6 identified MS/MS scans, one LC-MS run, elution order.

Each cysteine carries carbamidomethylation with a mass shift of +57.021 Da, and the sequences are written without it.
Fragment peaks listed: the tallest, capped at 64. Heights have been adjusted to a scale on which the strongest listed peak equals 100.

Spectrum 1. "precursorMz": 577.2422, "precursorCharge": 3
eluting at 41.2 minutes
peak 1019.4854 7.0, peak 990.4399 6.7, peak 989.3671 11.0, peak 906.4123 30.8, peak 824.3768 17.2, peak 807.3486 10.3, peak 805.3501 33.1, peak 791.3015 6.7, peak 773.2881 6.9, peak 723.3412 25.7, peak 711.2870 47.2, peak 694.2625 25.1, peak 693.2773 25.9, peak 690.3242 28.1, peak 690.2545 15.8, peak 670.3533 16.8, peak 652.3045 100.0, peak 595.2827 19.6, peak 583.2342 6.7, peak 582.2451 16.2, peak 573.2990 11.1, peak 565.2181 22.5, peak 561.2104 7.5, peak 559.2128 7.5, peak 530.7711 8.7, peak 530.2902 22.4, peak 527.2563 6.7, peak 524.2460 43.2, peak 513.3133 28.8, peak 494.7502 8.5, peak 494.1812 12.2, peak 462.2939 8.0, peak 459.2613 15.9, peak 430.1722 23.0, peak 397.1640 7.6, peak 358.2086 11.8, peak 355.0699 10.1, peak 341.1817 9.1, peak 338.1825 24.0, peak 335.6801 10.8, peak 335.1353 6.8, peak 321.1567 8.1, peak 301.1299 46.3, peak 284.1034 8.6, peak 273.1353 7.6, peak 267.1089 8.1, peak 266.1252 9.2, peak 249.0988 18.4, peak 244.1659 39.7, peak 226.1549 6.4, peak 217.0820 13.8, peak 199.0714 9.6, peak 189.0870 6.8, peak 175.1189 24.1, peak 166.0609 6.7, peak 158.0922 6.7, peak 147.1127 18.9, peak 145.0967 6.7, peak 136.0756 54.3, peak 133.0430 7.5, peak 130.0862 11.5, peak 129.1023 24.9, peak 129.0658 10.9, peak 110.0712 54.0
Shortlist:
1) YHEMETDTAGAGEYR (0.99)
Mods: none | Cleavages seen: 11 of 14 | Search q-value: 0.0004 | Organism: Dehalobacter restrictus | Observed mass: 1728.705 Da | Order not fixed by the main ion series: Y1-H2, D7-T8, G12-E13
Peaks accounted for: y1 = 175.1189 | y2 = 338.1825 | y4 = 524.2460 | y5 = 595.2827 | y6 = 652.3045 | y7 = 723.3412 | b2 = 301.1299 | b3 = 430.1722 | b4 = 561.2104 | b5 = 690.2545 | b6 = 791.3015 | y1-NH3 = 158.0922 | y2-NH3 = 321.1567 | b6-H2O = 773.2881 | b8-H2O = 989.3671 | b10-H2O 2+ = 559.2128 | a2 = 273.1353 | internal-AG = 129.0658 | internal-TD-CO = 189.0870 | internal-TD-H2O = 199.0714 | internal-TD = 217.0820 | internal-HE-H2O = 249.0988 | internal-HE = 267.1089 | imm H = 110.0712 | imm Y = 136.0756

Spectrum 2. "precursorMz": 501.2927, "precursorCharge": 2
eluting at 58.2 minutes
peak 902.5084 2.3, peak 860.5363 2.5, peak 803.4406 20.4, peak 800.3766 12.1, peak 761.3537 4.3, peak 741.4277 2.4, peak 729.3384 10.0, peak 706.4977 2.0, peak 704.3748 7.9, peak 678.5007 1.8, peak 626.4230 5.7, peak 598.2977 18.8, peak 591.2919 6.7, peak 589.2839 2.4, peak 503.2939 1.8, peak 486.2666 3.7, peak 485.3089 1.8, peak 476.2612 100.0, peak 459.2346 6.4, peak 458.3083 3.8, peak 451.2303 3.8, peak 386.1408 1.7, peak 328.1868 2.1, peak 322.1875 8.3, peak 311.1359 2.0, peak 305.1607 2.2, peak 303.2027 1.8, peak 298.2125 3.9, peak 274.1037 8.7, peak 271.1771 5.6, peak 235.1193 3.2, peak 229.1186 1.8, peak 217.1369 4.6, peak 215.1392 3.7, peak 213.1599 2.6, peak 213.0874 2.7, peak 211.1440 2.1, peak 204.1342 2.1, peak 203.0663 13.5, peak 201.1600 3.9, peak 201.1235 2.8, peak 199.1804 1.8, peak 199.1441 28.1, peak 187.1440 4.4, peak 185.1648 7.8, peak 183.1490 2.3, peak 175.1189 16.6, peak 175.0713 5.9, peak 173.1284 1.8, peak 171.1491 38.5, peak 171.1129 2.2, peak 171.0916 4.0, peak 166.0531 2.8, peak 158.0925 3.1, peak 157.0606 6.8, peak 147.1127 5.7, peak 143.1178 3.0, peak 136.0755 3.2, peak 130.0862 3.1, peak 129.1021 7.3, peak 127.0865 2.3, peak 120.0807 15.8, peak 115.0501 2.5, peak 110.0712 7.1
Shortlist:
1) VVVIDPGFR (0.99)
Mods: none | Cleavages seen: 7 of 8 | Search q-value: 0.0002 | Organism: Dehalobacter restrictus | Observed mass: 1000.571 Da | Order not fixed by the main ion series: P6-G7
Peaks accounted for: y1 = 175.1189 | y2 = 322.1875 | y4 = 476.2612 | y5 = 591.2919 | y6 = 704.3748 | y7 = 803.4406 | y8 = 902.5084 | b2 = 199.1441 | b3 = 298.2125 | y1-NH3 = 158.0925 | y2-NH3 = 305.1607 | y4-NH3 = 459.2346 | a2 = 171.1491 | internal-VI-CO = 185.1648 | internal-ID-CO = 201.1235 | internal-DP = 213.0874 | internal-VI = 213.1599 | internal-ID = 229.1186 | internal-VID = 328.1868 | imm F = 120.0807

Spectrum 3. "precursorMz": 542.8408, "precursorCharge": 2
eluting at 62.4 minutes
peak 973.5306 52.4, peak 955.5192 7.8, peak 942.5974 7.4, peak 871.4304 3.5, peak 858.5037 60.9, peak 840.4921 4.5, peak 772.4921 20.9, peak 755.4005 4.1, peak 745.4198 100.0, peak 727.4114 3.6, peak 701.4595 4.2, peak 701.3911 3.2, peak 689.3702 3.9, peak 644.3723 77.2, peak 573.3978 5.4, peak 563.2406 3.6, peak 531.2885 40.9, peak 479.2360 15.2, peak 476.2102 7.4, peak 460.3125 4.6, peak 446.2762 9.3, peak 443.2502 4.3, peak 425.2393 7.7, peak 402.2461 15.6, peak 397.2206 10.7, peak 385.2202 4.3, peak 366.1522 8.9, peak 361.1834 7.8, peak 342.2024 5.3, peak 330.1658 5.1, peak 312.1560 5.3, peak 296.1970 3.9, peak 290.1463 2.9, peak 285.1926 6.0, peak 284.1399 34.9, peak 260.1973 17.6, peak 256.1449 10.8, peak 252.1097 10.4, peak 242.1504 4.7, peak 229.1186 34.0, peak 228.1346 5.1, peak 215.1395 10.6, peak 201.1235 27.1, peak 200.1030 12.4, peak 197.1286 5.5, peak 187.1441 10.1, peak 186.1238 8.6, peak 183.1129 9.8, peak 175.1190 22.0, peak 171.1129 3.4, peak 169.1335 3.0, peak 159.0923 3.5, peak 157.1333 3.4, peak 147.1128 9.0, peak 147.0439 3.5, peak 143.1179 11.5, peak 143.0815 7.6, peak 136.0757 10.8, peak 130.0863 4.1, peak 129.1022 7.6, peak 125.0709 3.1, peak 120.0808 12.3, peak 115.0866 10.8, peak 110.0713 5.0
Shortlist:
1) AAGIAQLSILK (0.90)
Mods: none | Cleavages seen: 8 of 10 | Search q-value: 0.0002 | Organism: Dehalobacter restrictus | Observed mass: 1083.667 Da | Order not fixed by the main ion series: S8-I9
Peaks accounted for: y1 = 147.1128 | y2 = 260.1973 | y4 = 460.3125 | y5 = 573.3978 | y6 = 701.4595 | y7 = 772.4921 | y9 = 942.5974 | b2 = 143.0815 | b3 = 200.1030 | y1-H2O = 129.1022 | y1-NH3 = 130.0863 | b2-H2O = 125.0709 | a2 = 115.0866

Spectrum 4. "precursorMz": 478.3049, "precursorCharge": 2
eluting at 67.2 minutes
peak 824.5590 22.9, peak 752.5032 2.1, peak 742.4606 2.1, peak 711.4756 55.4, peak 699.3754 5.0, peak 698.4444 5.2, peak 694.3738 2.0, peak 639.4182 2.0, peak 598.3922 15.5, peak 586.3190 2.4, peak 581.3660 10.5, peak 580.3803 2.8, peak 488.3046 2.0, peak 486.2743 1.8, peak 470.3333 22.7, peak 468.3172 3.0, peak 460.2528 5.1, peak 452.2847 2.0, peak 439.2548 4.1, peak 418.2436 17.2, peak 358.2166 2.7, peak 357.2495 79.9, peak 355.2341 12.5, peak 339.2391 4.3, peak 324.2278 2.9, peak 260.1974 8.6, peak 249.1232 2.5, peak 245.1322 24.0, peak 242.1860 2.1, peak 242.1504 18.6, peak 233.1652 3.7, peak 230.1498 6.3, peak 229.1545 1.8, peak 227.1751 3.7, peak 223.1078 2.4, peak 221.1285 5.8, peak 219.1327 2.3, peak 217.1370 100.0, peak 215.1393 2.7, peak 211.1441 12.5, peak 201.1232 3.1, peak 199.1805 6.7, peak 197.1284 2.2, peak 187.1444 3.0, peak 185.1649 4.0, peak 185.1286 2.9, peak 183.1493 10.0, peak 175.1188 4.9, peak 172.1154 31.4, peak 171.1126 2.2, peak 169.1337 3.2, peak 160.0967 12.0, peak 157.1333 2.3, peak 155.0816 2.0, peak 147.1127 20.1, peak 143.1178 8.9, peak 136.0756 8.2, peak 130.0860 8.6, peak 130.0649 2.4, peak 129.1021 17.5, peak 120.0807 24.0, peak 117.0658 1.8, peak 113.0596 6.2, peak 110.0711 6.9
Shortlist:
1) MLLQLPLK (0.99)
Mods: none | Cleavages seen: 7 of 7 | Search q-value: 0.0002 | Organism: Dehalobacter restrictus | Observed mass: 954.595 Da | Order not fixed by the main ion series: none
Peaks accounted for: y1 = 147.1127 | y2 = 260.1974 | y3 = 357.2495 | y4 = 470.3333 | y5 = 598.3922 | y6 = 711.4756 | y7 = 824.5590 | b2 = 245.1322 | b3 = 358.2166 | b4 = 486.2743 | y1-H2O = 129.1021 | y1-NH3 = 130.0860 | y2-H2O = 242.1860 | y3-H2O = 339.2391 | y5-NH3 = 581.3660 | a2 = 217.1370 | internal-LP-CO = 183.1493 | internal-LL-CO = 199.1805 | internal-LP = 211.1441 | internal-LL = 227.1751 | internal-LQ = 242.1504 | internal-LPL = 324.2278 | internal-LLQ = 355.2341 | internal-LQLP = 452.2847 | internal-LLQL = 468.3172

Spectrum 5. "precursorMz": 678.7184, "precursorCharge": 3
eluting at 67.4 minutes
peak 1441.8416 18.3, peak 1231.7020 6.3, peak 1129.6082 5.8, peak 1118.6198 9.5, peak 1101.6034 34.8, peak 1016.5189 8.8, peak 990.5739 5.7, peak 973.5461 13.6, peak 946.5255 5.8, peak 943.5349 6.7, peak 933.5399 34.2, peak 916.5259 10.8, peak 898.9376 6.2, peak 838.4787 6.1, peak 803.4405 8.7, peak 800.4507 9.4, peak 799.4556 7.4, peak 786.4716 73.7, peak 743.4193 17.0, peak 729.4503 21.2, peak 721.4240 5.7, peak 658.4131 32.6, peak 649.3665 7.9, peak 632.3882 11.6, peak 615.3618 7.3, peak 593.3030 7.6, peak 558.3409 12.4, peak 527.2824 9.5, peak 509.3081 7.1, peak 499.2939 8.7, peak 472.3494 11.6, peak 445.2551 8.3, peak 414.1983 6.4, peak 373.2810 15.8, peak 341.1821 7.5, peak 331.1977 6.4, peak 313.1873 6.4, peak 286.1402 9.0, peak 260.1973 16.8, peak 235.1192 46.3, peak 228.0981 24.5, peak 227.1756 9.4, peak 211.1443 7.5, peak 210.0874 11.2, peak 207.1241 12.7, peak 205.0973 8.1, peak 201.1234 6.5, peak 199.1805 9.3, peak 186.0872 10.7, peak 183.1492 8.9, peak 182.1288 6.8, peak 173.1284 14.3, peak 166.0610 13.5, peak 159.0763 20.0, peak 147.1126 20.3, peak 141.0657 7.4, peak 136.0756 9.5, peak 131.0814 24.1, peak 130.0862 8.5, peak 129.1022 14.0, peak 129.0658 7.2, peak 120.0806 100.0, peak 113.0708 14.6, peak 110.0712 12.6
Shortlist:
1) GTSIPHPILGQFGAGEVLLK (0.99)
Mods: none | Cleavages seen: 14 of 19 | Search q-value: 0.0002 | Organism: Dehalobacter restrictus | Observed mass: 2033.133 Da | Order not fixed by the main ion series: G1-T2, S3-I4, P5-H6, P7-I8, G15-E16
Peaks accounted for: y1 = 147.1126 | y2 = 260.1973 | y3 = 373.2810 | y4 = 472.3494 | y6 = 658.4131 | y7 = 729.4503 | y8 = 786.4716 | y9 = 933.5399 | y11 = 1118.6198 | y12 = 1231.7020 | y14 = 1441.8416 | y14 2+ = 721.4240 | y16 2+ = 838.4787 | b2 = 159.0763 | b6 = 593.3030 | b8 = 803.4405 | b9 = 916.5259 | b10 = 973.5461 | b11 = 1101.6034 | y1-H2O = 129.1022 | y1-NH3 = 130.0862 | b2-H2O = 141.0657 | b3-H2O = 228.0981 | b4-H2O = 341.1821 | a2 = 131.0814 | internal-GA = 129.0658 | internal-SI-CO = 173.1284 | internal-IP-CO = 183.1492 | internal-GQ = 186.0872 | internal-IL-CO = 199.1805 | internal-SI = 201.1234 | internal-FG = 205.0973 | internal-PH-CO = 207.1241 | internal-IP = 211.1443 | internal-IL = 227.1756 | internal-PH = 235.1192 | internal-GEV = 286.1402 | internal-IPHP = 445.2551 | internal-PILGQ = 509.3081 | internal-PHPIL = 558.3409 | internal-PHPILG = 615.3618 | imm H = 110.0712 | imm F = 120.0806

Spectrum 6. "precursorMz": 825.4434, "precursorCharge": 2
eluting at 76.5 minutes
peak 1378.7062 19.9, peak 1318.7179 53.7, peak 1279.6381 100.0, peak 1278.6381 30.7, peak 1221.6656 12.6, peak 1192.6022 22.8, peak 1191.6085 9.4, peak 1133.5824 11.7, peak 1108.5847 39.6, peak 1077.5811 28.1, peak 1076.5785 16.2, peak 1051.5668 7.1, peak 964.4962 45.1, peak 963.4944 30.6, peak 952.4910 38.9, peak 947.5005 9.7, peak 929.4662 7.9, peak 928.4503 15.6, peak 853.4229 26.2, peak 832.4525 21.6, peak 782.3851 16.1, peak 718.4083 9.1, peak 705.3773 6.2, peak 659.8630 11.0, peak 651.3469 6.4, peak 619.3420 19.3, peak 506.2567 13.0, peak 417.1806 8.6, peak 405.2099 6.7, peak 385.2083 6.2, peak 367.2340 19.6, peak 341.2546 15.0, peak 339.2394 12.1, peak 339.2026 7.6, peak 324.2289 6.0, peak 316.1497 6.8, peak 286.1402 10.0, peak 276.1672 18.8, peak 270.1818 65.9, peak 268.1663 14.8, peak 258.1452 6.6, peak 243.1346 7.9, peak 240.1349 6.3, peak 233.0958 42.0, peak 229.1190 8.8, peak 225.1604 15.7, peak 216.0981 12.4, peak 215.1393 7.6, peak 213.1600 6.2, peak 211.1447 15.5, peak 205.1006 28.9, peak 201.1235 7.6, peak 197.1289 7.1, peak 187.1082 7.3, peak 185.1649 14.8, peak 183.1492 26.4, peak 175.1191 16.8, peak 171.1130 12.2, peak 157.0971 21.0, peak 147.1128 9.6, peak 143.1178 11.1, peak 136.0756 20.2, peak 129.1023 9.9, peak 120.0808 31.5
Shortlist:
1) TMVPLGVVAMIYEAR (0.99)
Mods: none | Cleavages seen: 10 of 14 | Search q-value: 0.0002 | Organism: Dehalobacter restrictus | Observed mass: 1648.872 Da | Order not fixed by the main ion series: T1-M2, I11-A14
Peaks accounted for: y1 = 175.1191 | y5 = 651.3469 | y6 = 782.3851 | y7 = 853.4229 | y8 = 952.4910 | y9 = 1051.5668 | y10 = 1108.5847 | y11 = 1221.6656 | y12 = 1318.7179 | y12 2+ = 659.8630 | b2 = 233.0958 | a2 = 205.1006 | internal-PLG = 268.1663 | internal-LGV = 270.1818 | internal-VPLG = 367.2340 | imm Y = 136.0756

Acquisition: The sample was obtained from Dehalobacter restrictus. Cleavage enzyme: trypsin. Spectra were acquired by HCD fragmentation; the instrument was Orbitrap Exploris 480.